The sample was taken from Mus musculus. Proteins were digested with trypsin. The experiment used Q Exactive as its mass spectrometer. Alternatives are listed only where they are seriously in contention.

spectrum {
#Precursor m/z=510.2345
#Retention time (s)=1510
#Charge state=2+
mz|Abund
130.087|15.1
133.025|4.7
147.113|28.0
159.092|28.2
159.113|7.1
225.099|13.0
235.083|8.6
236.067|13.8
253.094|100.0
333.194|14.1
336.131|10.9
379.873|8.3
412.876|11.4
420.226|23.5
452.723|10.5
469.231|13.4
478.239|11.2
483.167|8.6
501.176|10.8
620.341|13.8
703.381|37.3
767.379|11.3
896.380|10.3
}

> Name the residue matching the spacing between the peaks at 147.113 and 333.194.
Between the peaks lies a gap of 186.081, matching tryptophan (W), for which the residue mass is 186.079.

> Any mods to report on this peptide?
Affirmative: oxidation on M3.

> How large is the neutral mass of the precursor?
Result 1018.454 Da; calc: (m/z − 1.00728) × 2.

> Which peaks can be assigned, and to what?
147.113 [y1 +K] | 333.194 [y2 +W] | 420.226 [y3 +S] | 620.341 [y5 +TV] | 767.379 [y6 +M(ox)] | 452.723 [y7²⁺ +H] | 253.094 [b2 +DH] | 501.176 [b4 +M(ox)T] | 130.087 [y1-NH3] | 703.381 [y6-CH4SO] | 235.083 [b2-H2O] | 336.131 [b3-CH4SO] | 483.167 [b4-H2O] | 225.099 [a2] | 478.239 [p-CH4SO²⁺] | 159.092 [W immonium]

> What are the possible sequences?
- DHM(ox)TVSWK (prob. 99%)

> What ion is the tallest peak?
That's b2 at m/z 253.094, in other words the first 2 residues (DH), charge 1+.

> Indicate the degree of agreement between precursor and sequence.
Expected m/z 510.2344; deviation +0.2 ppm.

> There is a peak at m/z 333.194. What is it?
m/z 333.194 is assigned as y2, that is, the last 2 residues (WK), charge 1+.

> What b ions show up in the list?
b2 and b4.